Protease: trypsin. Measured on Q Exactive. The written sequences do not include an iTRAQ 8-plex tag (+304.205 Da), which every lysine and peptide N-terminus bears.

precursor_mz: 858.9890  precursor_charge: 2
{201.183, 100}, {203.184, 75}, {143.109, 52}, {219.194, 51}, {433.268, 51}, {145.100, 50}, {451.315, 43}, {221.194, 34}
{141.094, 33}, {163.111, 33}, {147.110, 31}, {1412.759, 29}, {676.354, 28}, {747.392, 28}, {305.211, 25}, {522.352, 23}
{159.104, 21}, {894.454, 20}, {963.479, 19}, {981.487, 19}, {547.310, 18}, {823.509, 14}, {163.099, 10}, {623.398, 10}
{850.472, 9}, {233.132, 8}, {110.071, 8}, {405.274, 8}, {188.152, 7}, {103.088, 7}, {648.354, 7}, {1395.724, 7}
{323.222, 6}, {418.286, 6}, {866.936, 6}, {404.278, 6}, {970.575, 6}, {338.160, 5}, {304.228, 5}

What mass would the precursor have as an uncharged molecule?
Take the m/z, subtract 1.00728, multiply what remains by 2, and you get 1715.963 Da.

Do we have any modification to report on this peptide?
No reportable modification.

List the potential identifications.
QNEAFSLTAK
Posterior probability: 99%

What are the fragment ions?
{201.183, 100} [n/a], {203.184, 75} [n/a], {143.109, 52} [n/a], {219.194, 51} [n/a], {433.268, 51} [b1], {145.100, 50} [n/a], {451.315, 43} [y1], {221.194, 34} [n/a]
{141.094, 33} [n/a], {163.111, 33} [n/a], {147.110, 31} [n/a], {1412.759, 29} [n/a], {676.354, 28} [b3], {747.392, 28} [b4], {305.211, 25} [intact tag], {522.352, 23} [y2]
{159.104, 21} [n/a], {894.454, 20} [b5], {963.479, 19} [b6-H2O], {981.487, 19} [b6], {547.310, 18} [b2], {823.509, 14} [y5], {163.099, 10} [n/a], {623.398, 10} [y3]
{850.472, 9} [parent-NH3++], {233.132, 8} [n/a], {110.071, 8} [n/a], {405.274, 8} [a1], {188.152, 7} [n/a], {103.088, 7} [n/a], {648.354, 7} [a3], {1395.724, 7} [n/a]
{323.222, 6} [n/a], {418.286, 6} [n/a], {866.936, 6} [n/a], {404.278, 6} [n/a], {970.575, 6} [y6], {338.160, 5} [n/a], {304.228, 5} [n/a]

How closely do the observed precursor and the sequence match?
The error is -1.9 ppm, given a calculated m/z of 858.9907.

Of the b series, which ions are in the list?
b1, b2, b3, b4, b5 and b6.

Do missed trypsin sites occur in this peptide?
No missed sites.